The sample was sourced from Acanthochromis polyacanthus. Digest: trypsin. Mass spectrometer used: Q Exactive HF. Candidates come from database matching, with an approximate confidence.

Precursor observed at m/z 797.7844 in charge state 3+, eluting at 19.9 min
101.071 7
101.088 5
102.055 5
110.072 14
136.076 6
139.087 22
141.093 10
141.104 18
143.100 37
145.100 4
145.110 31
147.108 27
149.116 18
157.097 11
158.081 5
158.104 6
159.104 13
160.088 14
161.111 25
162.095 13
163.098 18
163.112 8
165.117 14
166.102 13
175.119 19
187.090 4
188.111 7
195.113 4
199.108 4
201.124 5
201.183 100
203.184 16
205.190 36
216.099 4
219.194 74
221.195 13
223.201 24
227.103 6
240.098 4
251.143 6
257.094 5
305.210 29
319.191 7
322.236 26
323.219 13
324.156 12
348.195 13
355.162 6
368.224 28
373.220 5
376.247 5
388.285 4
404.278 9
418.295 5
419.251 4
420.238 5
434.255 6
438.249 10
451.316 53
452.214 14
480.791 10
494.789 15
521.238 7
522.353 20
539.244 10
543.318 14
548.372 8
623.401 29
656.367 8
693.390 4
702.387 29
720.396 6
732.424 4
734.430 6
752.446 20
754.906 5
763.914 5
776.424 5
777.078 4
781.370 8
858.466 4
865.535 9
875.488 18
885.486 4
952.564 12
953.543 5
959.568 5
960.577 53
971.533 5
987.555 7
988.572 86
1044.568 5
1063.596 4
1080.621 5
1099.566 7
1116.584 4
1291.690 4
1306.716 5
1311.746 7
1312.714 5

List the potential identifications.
{"(+304.21)-EREVGIPPEQSLETAK(+304.21)": "99%"}

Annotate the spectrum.
b6 988.572
y1 451.316
a6 960.577
y10^2+ 702.387
y3 623.401
intact tag 305.210
y4 752.446
y2 522.353
b5 875.488
b6^2+ 494.789
b7^2+ 543.318
internal-PPEQ 452.214
internal-PPE 324.156
y6 952.564
b5^2+ 438.249
internal-PPEQS 539.244
y5 865.535
b9^2+ 656.367
Q immonium 101.071
b10^2+ 720.396
internal-PEQ 355.162
y4-H2O 734.430
b1 434.255
b11^2+ 763.914
y9 1306.716
E immonium 102.055
b11-H2O^2+ 754.906
y7 1080.621
b6-NH3 971.533
b5-NH3 858.466
y10-H2O^2+ 693.390
y7-NH3 1063.596